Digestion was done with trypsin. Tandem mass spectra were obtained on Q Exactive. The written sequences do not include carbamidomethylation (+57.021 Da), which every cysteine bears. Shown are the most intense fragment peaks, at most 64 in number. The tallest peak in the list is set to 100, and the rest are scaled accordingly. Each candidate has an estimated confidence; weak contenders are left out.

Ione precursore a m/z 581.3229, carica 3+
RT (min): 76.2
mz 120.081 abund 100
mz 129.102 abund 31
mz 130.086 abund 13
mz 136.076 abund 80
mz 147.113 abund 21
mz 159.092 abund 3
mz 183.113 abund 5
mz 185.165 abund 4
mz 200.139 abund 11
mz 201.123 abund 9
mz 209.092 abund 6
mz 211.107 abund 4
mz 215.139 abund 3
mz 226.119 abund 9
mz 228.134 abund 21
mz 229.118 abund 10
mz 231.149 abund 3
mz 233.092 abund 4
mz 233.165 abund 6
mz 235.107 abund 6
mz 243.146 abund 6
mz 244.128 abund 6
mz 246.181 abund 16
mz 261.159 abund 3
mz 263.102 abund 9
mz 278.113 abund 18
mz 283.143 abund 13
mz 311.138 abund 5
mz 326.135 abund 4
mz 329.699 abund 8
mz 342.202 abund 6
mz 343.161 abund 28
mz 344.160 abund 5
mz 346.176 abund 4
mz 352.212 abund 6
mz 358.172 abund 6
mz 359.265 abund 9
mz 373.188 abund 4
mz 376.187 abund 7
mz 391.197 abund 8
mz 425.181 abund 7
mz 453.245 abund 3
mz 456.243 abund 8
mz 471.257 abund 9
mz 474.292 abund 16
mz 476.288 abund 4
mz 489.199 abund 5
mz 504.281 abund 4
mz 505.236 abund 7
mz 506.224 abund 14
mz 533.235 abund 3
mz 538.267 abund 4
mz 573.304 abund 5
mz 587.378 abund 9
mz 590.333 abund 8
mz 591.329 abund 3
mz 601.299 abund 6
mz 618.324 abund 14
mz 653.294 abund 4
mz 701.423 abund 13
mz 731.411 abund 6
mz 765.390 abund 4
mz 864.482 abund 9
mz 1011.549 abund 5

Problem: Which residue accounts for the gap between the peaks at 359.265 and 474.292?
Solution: That is a gap of 115.027, so it matches aspartate (D) (residue mass 115.027).

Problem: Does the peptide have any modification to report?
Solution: No, nothing to report.

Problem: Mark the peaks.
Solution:
147.113	y1+
246.181	y2+
359.265	y3+
474.292	y4+
587.378	y5+
701.423	y6+
864.482	y7+
1011.549	y8+
228.134	b2+
471.257	b4+
618.324	b5+
731.411	b6+
129.102	y1-H2O+
130.086	y1-NH3+
211.107	b2-NH3+
453.245	b4-H2O+
601.299	b5-NH3+
200.139	a2+
590.333	a5+
201.123	int. ID-CO
229.118	int. ID
233.165	int. FI-CO
235.107	int. DF-CO
243.146	int. NK
244.128	int. KD
261.159	int. FI
263.102	int. DF
278.113	int. YN
283.143	int. FY-CO
311.138	int. FY
342.202	int. IDI
343.161	int. NID
358.172	int. NKD
376.187	int. DFI
391.197	int. KDF
425.181	int. FYN
456.243	int. NIDI
504.281	int. KDFI
506.224	int. YNID
538.267	int. IFYN
120.081	imm. F
136.076	imm. Y

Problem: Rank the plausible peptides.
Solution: INKDFIFYNIDIVK (prob. 0.99)

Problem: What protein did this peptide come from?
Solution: Lipoprotein, putative (TDE_0117, Q73RH1), residues 76 to 89.

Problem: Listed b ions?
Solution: b2, b4, b5 and b6.